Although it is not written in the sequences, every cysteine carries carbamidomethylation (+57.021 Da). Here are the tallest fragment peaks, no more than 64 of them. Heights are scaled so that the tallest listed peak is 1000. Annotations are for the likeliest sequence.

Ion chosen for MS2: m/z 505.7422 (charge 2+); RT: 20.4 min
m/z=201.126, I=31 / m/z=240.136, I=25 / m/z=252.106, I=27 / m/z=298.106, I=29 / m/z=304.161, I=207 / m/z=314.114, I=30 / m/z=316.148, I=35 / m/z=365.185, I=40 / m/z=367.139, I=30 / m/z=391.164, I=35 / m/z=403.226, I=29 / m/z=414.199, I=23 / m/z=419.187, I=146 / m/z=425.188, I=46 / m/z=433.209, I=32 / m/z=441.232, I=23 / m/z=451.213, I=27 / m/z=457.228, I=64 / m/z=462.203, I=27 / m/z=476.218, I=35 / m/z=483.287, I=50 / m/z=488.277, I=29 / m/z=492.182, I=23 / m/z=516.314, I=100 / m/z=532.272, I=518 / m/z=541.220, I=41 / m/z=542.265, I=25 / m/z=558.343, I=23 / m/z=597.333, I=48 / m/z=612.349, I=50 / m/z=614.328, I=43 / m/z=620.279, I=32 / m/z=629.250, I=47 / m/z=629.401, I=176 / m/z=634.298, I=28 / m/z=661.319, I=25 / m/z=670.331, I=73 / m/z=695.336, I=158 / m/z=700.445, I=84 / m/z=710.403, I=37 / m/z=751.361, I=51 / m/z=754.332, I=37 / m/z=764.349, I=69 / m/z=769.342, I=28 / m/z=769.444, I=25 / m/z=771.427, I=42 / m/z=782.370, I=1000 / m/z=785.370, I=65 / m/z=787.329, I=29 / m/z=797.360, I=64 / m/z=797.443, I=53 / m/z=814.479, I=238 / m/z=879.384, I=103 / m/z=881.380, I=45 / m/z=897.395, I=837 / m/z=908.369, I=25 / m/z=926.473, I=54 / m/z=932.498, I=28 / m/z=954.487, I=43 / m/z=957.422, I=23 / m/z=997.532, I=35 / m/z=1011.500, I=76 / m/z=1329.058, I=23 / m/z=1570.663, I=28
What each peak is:
304.161	y(2) +ER
419.187	y(3) +D
532.272	y(4) +I
695.336	y(5) +Y
782.370	y(6) +S
897.395	y(7) +D
316.148	b(3) +IDS
764.349	y(6)-H2O
879.384	y(7)-H2O
201.126	a(2)
Peptide: IDSYIDER
ID confidence: 0.99
Mass error: -1.8 ppm | Share of listed intensity explained: 56% | Backbone bonds with an ion: 6 of 7

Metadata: Source organism: Flavobacterium johnsoniae. Peptides were produced with trypsin as the protease. The data come from timsTOF Pro.